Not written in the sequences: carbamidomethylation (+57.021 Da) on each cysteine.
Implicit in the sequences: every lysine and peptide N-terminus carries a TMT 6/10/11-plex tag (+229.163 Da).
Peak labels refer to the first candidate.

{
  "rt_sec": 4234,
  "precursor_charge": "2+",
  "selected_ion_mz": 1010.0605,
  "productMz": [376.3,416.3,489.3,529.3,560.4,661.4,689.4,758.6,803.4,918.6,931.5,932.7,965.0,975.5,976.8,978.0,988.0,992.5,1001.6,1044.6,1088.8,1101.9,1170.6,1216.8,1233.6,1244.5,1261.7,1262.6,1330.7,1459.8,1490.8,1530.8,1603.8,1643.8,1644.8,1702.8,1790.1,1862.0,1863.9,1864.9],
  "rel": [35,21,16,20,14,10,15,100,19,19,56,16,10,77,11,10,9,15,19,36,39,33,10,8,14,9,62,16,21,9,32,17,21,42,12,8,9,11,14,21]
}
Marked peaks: y1 376.3 | y2 489.3 | y3 560.4 | y4 661.4 | y5 758.6 | y6 918.6 | y7 975.5 | y8 1088.8 | y9 1216.8 | y10 1330.7 | y11 1490.8 | y12 1603.8 | y13 1702.8 | b2 416.3 | b3 529.3 | b4 689.4 | b5 803.4 | b6 931.5 | b7 1044.6 | b9 1261.7 | b11 1459.8 | b12 1530.8 | b13 1643.8 | b9-NH3 1244.5 | b9 iso1 1262.6 | b13 iso1 1644.8
Possible identities:
1) SVICNQLGCPTAIK: very strong, 99%
Elemental formula: C81[13C]8H153N21[15N]2O25S2; Mass error: +0.3 ppm; Matched intensity: 78%; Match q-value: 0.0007; Source protein: Scavenger receptor cysteine-rich type 1 protein M130 (CD163, Q86VB7); Location: 86-99; Organism: Homo sapiens; Neutral mass: 2018.106 Da; Order not shown by the fragments: none

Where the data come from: The biological material was derived from Homo sapiens. Recorded for this sample: material: bronchoalveolar lavage fluid supernatant; mixed groups: active TB pretreatment and end of treatment in one TMT set; extract: albumin and IgG depleted, C18 StageTip fractionated peptides; fraction: fraction 7. The digest was prepared with trypsin. Instrument used: Orbitrap Fusion Lumos. Fragmentation used: CID. Fragments were measured at unit resolution, so match them within 0.5 m/z.